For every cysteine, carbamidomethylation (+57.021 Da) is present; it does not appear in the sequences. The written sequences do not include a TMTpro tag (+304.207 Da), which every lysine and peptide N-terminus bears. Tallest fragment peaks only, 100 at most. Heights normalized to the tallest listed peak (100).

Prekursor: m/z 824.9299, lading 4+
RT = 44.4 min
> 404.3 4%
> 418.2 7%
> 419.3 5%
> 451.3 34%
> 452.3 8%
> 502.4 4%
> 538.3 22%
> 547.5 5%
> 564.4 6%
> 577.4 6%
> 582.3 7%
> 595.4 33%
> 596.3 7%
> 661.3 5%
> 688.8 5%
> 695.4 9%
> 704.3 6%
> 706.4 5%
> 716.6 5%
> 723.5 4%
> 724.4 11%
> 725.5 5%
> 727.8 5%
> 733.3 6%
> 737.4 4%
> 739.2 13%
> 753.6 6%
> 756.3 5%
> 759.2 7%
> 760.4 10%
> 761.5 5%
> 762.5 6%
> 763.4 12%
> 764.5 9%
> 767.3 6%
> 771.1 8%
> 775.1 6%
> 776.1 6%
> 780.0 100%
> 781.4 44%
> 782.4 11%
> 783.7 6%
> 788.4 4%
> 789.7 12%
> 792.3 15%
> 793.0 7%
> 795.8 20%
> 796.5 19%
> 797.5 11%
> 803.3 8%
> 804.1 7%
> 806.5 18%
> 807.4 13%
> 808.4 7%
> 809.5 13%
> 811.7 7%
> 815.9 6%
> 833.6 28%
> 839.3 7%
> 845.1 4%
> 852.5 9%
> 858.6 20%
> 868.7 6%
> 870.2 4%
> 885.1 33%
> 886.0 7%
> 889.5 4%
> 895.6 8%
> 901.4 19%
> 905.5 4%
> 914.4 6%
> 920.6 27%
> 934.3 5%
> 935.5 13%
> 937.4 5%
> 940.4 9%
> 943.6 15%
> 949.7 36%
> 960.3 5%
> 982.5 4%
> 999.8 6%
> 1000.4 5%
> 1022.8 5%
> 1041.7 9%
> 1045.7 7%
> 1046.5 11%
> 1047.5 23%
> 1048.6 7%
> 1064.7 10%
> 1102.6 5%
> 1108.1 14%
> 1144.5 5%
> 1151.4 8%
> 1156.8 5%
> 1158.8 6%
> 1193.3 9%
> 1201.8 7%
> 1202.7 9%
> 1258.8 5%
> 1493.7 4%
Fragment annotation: 780.0 [b9²⁺], 781.4 [y5], 451.3 [y1], 595.4 [y3], 885.1 [b11²⁺], 538.3 [y2], 858.6 [y19³⁺], 1108.1 [b15²⁺], 935.5 [b12²⁺], 763.4 [y5-H2O], 724.4 [y4 or b4], 782.4 [y5 isotope], 1064.7 [b14²⁺], 852.5 [b5], 1193.3 [b17-H2O²⁺], 1151.4 [b16²⁺ or y9-H2O], 452.3 [y1 isotope], 596.3 [y3 isotope], 577.4 [y3-H2O], 1258.8 [b18²⁺], 870.2 [y14²⁺]
ID: ACTSQGCGKPITEESSTLGEGSK
Probability correct: 99%
Close rivals: nothing close
Chemical formula: C118[13C]21H233N31[15N]6O49S2; Precursor mass error: +1.8 ppm; Bonds covered: 11 of 22; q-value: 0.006; From protein: Neural cell adhesion molecule L1-like protein (CHL1, O00533); Position in protein: 995-1017; Taxon: Homo sapiens; Order not shown by the fragments: A1-S4, G6-K9, P10-I11, S16-L18, G19-E20

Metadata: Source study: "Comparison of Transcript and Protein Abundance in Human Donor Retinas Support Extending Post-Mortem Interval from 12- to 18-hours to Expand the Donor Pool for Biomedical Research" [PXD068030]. The sample comes from Homo sapiens. Recorded for this sample: material: retina (macular punch inferior to fovea); mixed in multiplex: post-mortem interval 12 h and 18 h, 7 donors; fraction: high pH fraction 24% acetonitrile. Proteins were cut into peptides with trypsin. MS instrument: Orbitrap Eclipse | fragmentation: CID. Fragments were measured at unit resolution, so match them within 0.5 m/z.